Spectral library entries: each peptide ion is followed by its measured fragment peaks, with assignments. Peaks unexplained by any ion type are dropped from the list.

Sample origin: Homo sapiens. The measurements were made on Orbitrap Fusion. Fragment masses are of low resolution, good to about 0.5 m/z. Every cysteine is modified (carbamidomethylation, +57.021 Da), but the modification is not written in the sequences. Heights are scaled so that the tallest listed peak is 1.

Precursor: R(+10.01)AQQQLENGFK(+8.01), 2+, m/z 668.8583
120.1 = 0.823 [Imm-F]
137.1 = 1.000 [y1-H2O]
155.1 = 0.711 [y1]
284.2 = 0.089 [y2-H2O]
302.2 = 0.394 [y2]
359.2 = 0.406 [y3]
366.2 = 0.138 [b3]
456.2 = 0.141 [y4-NH3]
466.2 = 0.100 [a4]
473.2 = 0.353 [y4]
474.1 = 0.104 [y4 iso1]
494.3 = 0.213 [b4]
495.3 = 0.096 [b4 iso1]
584.2 = 0.068 [y5-H2O]
594.3 = 0.107 [a5]
602.3 = 0.141 [y5]
604.3 = 0.077 [b5-H2O]
622.3 = 0.399 [b5]
623.3 = 0.119 [b5 iso1]
659.8 = 0.322 [p-H2O^2]
707.4 = 0.291 [a6]
715.3 = 0.081 [y6]
735.4 = 0.374 [b6]
736.3 = 0.157 [b6 iso1]
836.4 = 0.273 [a7]
846.4 = 0.094 [b7-H2O]
864.4 = 0.616 [b7]
865.4 = 0.351 [b7 iso1]
950.4 = 0.105 [a8]
960.5 = 0.066 [b8-H2O]
978.5 = 0.284 [b8]
979.4 = 0.170 [b8 iso1]
1017.5 = 0.099 [b9-H2O]
1018.4 = 0.110 [b9-NH3]
1035.5 = 0.802 [b9]
1036.5 = 0.468 [b9 iso1]
1165.5 = 0.076 [b10-NH3]
1182.5 = 0.317 [b10]
1183.5 = 0.246 [b10 iso1]
Estimated confidence: firm

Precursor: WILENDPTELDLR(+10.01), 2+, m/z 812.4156
185.1 = 0.188 [y1]
272.1 = 0.932 [a2]
298.2 = 0.582 [y2]
300.2 = 0.339 [b2]
413.2 = 0.109 [y3 or b3]
427.3 = 0.047 [y7^2]
508.2 = 0.078 [y4-H2O]
526.3 = 0.103 [y4]
655.4 = 0.048 [y5]
756.4 = 0.052 [y6]
835.4 = 0.078 [y7-H2O]
853.4 = 1.000 [y7]
854.4 = 0.437 [y7 iso1]
968.5 = 0.130 [y8]
969.4 = 0.074 [b8]
1082.5 = 0.224 [y9]
1083.5 = 0.159 [y9 iso1]
1211.5 = 0.218 [y10 or b10]
1324.6 = 0.394 [y11]
1325.6 = 0.338 [y11 iso1]
1437.8 = 0.044 [y12]
Estimated confidence: firm

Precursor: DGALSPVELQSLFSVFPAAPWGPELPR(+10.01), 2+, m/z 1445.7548
168.0 = 0.138 [y1-NH3]
185.1 = 0.076 [y1]
282.1 = 0.181 [y2]
395.2 = 0.182 [y3]
444.2 = 0.123 [b5]
513.2 = 0.077 [a6]
612.2 = 0.085 [a7]
621.3 = 0.165 [y5]
678.3 = 0.211 [y6]
679.2 = 0.092 [y6 iso1]
741.4 = 0.107 [a8]
767.4 = 0.083 [y14^2]
769.3 = 0.139 [b8]
770.4 = 0.076 [b8 iso1]
854.5 = 0.078 [a9]
864.4 = 0.124 [y7 or b9-H2O]
882.5 = 0.154 [b9]
883.5 = 0.098 [b9 iso1]
961.4 = 0.958 [y8]
962.4 = 0.454 [y8 iso1]
1010.4 = 0.087 [b10]
1032.4 = 0.138 [y9]
1097.4 = 0.095 [b11]
1200.5 = 1.000 [y11]
1201.6 = 0.929 [y11 iso1]
1347.6 = 0.706 [y12]
1348.6 = 0.593 [y12 iso1]
1533.7 = 0.442 [y14]
1534.7 = 0.250 [y14 iso1]
1680.7 = 0.264 [y15]
Estimated confidence: firm